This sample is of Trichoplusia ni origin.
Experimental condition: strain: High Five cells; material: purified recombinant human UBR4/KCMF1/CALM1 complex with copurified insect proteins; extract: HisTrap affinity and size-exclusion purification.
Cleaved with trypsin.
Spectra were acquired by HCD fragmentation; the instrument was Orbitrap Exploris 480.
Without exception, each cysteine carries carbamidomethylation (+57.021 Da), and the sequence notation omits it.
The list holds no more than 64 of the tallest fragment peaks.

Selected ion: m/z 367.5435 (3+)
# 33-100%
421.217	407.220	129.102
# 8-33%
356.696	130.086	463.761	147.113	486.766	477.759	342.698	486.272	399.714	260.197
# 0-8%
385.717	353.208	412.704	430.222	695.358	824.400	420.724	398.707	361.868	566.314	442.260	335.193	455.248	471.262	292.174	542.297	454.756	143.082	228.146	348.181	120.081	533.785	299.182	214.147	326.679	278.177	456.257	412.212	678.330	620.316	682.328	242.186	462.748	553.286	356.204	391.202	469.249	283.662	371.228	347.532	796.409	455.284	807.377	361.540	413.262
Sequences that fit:
* [Carbamyl]-VRRQEELK: high
Modified residues: carbamylation on the N-terminus
Elemental formula: C45H81N17O15
Cleavages seen: 7 of 7
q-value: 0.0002
Protein match: 40S ribosomal protein S6 (LOC113503306, A0A7E5WJQ8)
Position in protein: 226-233
Species: Trichoplusia ni
Order taken from the database: none
Annotated peaks: 129.102: y1-H2O, 130.086: y1-NH3, 143.082: b1, 147.113: y1, 228.146: b3++, 242.186: y2-H2O, 260.197: y2, 283.662: b4-NH3++, 292.174: b4++, 299.182: b2, 348.181: b5-NH3++, 356.696: b5++, 361.540: precursor-H2O+++, 361.868: precursor-NH3+++, 371.228: y3-H2O, 412.212: b6-H2O++, 412.704: b6-NH3++, 421.217: b6++, 455.284: b3, 469.249: b7-NH3++, 471.262: y7-NH3++, 477.759: b7++, 566.314: b4-NH3, 695.358: b5-NH3, 824.400: b6-NH3